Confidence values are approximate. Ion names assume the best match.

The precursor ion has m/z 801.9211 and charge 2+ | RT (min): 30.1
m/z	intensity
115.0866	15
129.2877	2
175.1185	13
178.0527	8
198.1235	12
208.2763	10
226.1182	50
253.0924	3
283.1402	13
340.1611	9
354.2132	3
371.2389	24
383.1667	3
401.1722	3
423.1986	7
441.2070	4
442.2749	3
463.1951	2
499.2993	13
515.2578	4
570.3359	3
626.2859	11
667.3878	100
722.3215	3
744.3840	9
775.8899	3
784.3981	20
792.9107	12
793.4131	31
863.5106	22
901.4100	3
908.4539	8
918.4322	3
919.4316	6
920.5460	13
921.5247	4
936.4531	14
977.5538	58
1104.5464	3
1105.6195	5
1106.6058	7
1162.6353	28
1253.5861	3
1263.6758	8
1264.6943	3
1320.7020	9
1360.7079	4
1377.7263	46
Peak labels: 175.1185 y1 +R, 371.2389 y3 +PV, 442.2749 y4 +A, 499.2993 y5 +G, 570.3359 y6 +A, 667.3878 y7 +P, 863.5106 y9 +PV, 977.5538 y11 +GG, 1105.6195 y12 +Q, 1162.6353 y13 +G, 1263.6758 y14 +T, 1320.7020 y15 +G, 1377.7263 y16 +G, 226.1182 b2 +PQ, 283.1402 b3 +G, 340.1611 b4 +G, 441.2070 b5 +T, 626.2859 b7 +GQ, 936.4531 b11, 1104.5464 b13 +PA, 354.2132 y3-NH3, 1360.7079 y16-NH3, 744.3840 y17-H2O(2+), 423.1986 b5-H2O, 722.3215 b9-H2O, 918.4322 b11-H2O, 919.4316 b11-NH3, 198.1235 a2, 908.4539 a11, 792.9107 precursor-H2O(2+), 793.4131 precursor-NH3(2+)
Ranked matches: {"PQGGTGQGGPVPAGAPVR": "99%"}
PTMs: none
Elemental formula: C68H111N23O22
Monoisotopic mass: 1601.8274 Da
Precursor error: +0.2 ppm
Share of listed intensity explained: 83%
Source protein: MoxR-like ATPase (RAM_25205, A0A9R0NZL5)
Taxon: Amycolatopsis mediterranei
Stretches of unproven order: P1-Q2, P10-V11, P16-V17

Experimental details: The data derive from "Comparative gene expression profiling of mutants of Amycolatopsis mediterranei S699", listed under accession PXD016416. The sample analysed here came from Amycolatopsis mediterranei S699. Sample details: material: cells. Digestion protease: trypsin. The instrument in this experiment was Q Exactive.